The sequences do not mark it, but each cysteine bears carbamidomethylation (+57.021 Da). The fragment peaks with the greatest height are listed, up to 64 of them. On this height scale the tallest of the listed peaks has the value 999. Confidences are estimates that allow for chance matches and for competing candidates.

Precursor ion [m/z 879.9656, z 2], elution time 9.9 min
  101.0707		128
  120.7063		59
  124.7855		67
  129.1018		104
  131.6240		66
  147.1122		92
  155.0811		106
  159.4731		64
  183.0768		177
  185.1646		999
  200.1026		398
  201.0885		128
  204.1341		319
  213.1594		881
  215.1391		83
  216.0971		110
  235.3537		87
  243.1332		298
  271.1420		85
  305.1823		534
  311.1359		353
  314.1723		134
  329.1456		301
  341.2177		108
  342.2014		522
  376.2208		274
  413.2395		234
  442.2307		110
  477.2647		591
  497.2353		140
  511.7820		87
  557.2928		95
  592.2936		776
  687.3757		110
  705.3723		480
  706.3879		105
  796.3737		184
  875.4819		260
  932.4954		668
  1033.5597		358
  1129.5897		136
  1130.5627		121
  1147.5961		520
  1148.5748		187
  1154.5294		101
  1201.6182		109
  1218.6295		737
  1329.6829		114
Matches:
- VLEAQANTGGIIDTATGK: firm, 99%
PTMs: none
Molecular formula: C74H127N21O28
Calculated monoisotopic mass: 1757.9159 Da
Matched intensity: 88%
Backbone bonds with an ion: 15 of 17
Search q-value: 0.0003
Stretches of unproven order: V1-L2, G10-I11
Peak identities:
  101.0707		128 [Imm-Q]
  120.7063		59 [none]
  124.7855		67 [none]
  129.1018		104 [y1-H2O]
  131.6240		66 [none]
  147.1122		92 [y1]
  155.0811		106 [none]
  159.4731		64 [none]
  183.0768		177 [internal EA-H2O]
  185.1646		999 [a2]
  200.1026		398 [internal AQ]
  201.0885		128 [internal EA]
  204.1341		319 [y2]
  213.1594		881 [b2]
  215.1391		83 [internal LE-CO]
  216.0971		110 [internal NT]
  235.3537		87 [none]
  243.1332		298 [internal LE]
  271.1420		85 [internal AQA]
  305.1823		534 [y3]
  311.1359		353 [internal EAQ-H2O]
  314.1723		134 [internal LEA]
  329.1456		301 [internal EAQ]
  341.2177		108 [internal GGII]
  342.2014		522 [b3]
  376.2208		274 [y4]
  413.2395		234 [b4]
  442.2307		110 [internal LEAQ]
  477.2647		591 [y5]
  497.2353		140 [none]
  511.7820		87 [none]
  557.2928		95 [none]
  592.2936		776 [y6]
  687.3757		110 [y7-H2O]
  705.3723		480 [y7]
  706.3879		105 [none]
  796.3737		184 [none]
  875.4819		260 [y9]
  932.4954		668 [y10]
  1033.5597		358 [y11]
  1129.5897		136 [y12-H2O]
  1130.5627		121 [y12-NH3]
  1147.5961		520 [y12]
  1148.5748		187 [none]
  1154.5294		101 [none]
  1201.6182		109 [y13-NH3]
  1218.6295		737 [y13]
  1329.6829		114 [none]

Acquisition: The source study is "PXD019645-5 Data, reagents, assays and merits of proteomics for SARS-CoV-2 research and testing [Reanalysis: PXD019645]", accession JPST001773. Digestion enzyme: trypsin. The instrument used was Orbitrap Fusion Lumos.